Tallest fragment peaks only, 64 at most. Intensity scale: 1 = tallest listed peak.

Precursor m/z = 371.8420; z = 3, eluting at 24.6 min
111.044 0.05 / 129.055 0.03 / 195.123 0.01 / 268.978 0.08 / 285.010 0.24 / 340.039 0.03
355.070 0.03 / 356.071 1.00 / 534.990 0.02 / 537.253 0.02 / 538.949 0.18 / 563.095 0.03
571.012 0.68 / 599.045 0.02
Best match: RQDHPSSMGV
Confidence: 60%
Other candidates: none in contention
Observed mass: 1112.504 Da
Interpreted peaks:
- b4, 537.253

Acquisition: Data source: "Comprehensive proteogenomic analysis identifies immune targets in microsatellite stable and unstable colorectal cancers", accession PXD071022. The sample under study is from Homo sapiens. Measurement was carried out with no protease digestion. MS/MS acquired on Orbitrap Ascend.